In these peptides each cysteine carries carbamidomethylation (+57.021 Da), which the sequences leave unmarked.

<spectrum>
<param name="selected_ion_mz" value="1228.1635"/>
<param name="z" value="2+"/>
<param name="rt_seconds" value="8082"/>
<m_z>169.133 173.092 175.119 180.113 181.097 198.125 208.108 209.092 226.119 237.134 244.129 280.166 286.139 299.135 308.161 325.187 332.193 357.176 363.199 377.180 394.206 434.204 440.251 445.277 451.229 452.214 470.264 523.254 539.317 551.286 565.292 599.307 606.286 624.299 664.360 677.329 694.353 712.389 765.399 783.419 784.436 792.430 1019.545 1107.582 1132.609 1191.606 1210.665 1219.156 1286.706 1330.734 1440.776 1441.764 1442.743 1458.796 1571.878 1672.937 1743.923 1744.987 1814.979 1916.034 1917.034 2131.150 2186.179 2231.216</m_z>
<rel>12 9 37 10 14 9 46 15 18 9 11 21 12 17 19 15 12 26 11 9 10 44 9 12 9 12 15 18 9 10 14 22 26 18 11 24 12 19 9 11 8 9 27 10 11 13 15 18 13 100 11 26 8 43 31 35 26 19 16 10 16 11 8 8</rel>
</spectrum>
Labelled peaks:
175.119 → y1
363.199 → y3
565.292 → y5
664.360 → y6
792.430 → y7
1019.545 → y10
1330.734 → y13
1458.796 → y14
1571.878 → y15
1672.937 → y16
1814.979 → y18
1916.034 → y19
2131.150 → y22
226.119 → b2
325.187 → b3
1440.776 → y14-18
1441.764 → y14-17
208.108 → b2-18
209.092 → b2-17
308.161 → b3-17
394.206 → b4-18
451.229 → b5-18
452.214 → b5-17
523.254 → b6-17
624.299 → b7-17
694.353 → b8-18
765.399 → b9-18
1107.582 → b12-18
198.125 → a2
1219.156 → parent-18^2
173.092 → internal AT
244.129 → internal VSG
440.251 → internal TIQP
539.317 → internal PTIGAV
1917.034 → y19 isotope
Candidate: QPVSGATAATIQPTIGAVQVTTSTR
Estimated probability: 0.99
Modified residues: none | Bond coverage: 14 of 24 | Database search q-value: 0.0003 | Stretches of unproven order: Q1-P2, S4-A6, P13-I15, G16-V18, S23-T24

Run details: The sample derives from Chlamydomonas reinhardtii. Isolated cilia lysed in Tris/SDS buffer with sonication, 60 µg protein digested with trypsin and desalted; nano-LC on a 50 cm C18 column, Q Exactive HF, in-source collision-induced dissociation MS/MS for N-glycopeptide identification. Recorded for this sample: strain: M32; genotype: wild type; material: isolated cilia. The digesting enzyme was trypsin. How were the spectra acquired? On Q Exactive HF, using HCD.